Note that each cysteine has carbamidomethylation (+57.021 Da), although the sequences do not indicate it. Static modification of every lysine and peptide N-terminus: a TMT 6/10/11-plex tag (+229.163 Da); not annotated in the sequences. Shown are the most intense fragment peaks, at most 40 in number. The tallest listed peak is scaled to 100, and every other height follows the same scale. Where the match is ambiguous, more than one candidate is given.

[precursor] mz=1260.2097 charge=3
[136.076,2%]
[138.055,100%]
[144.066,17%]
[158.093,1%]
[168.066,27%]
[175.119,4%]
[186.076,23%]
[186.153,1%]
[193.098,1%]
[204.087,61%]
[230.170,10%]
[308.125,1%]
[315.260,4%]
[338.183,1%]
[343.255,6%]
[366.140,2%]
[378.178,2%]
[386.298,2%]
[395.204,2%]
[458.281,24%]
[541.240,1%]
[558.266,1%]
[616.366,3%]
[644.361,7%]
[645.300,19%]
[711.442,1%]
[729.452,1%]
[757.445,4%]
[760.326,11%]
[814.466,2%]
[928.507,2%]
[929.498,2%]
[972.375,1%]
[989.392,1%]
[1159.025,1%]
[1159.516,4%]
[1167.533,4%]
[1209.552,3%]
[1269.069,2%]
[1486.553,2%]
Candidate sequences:
1. LDWLGNCSGLNDDSYGYR, glycosylated (about 1445 Da of glycan, composition uncertain), very likely, 90%
Matched peaks: imm. Y = 136.076, HexNAc fragment oxonium = 138.055, HexNAc fragment oxonium = 144.066, y1-NH3 = 158.093, HexNAc-2H2O oxonium = 168.066, y1 = 175.119, HexNAc-H2O oxonium = 186.076, HexNAc oxonium = 204.087, intact tag = 230.170, int SYG = 308.125, a1 = 315.260, y2 = 338.183, b1 = 343.255, HexHexNAc oxonium = 366.140, y3-NH3 = 378.178, y3 = 395.204, b2 = 458.281, y4-NH3 = 541.240, y4 = 558.266, a3 = 616.366, b3 = 644.361, y5 = 645.300, a4 = 729.452, b4 = 757.445, y6 = 760.326, b5 = 814.466, b6 = 928.507, y8-NH3 = 972.375, y8 = 989.392, Y0 2+ = 1167.533, Y1 2+ = 1269.069

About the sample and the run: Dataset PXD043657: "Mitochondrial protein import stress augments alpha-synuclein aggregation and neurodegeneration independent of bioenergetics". This one is from Mus musculus. Sample details: material: spinal cord, Triton X-100 insoluble fraction; extract: 0.5% Triton X-100 insoluble fraction. The protease here was trypsin. Mass spectrometer: Orbitrap Fusion Lumos.